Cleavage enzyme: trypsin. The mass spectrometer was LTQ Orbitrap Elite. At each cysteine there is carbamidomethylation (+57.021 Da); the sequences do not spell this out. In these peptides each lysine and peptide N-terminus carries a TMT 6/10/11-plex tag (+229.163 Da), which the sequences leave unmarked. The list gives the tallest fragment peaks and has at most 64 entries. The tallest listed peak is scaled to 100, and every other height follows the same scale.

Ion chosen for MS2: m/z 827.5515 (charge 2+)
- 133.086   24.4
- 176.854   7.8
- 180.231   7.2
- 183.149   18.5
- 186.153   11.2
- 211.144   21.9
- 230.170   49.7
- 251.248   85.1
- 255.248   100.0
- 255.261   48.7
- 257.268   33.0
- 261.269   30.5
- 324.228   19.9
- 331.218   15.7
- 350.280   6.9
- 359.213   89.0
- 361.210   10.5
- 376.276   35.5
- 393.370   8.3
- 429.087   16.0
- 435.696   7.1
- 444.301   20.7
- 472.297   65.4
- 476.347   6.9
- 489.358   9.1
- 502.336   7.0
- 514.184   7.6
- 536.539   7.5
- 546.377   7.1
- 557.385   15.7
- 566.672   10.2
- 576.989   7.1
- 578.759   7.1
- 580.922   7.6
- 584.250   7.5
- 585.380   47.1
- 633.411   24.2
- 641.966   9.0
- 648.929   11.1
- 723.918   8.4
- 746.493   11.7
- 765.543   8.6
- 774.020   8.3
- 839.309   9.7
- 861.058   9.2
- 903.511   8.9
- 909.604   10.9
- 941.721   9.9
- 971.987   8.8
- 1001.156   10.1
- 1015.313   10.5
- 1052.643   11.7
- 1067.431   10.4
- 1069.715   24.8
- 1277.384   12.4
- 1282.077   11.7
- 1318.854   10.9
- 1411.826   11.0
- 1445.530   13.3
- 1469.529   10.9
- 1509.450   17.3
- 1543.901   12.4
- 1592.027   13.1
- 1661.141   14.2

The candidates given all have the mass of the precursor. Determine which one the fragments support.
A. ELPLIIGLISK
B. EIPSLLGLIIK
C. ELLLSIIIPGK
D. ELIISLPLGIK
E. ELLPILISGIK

Option E: ELLPILISGIK. How many b and y ions match? 4 for A, 5 for B, 5 for C, 7 for D and 9 for E.

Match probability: 99%
Fragment matches: y1 376.276, y2 489.358, y3 546.377, y4 633.411, y5 746.493, y8 1069.715, b1 359.213, b2 472.297, b3 585.380, a1 331.218, a2 444.301, a3 557.385, internal LLP 324.228, whole tag 230.170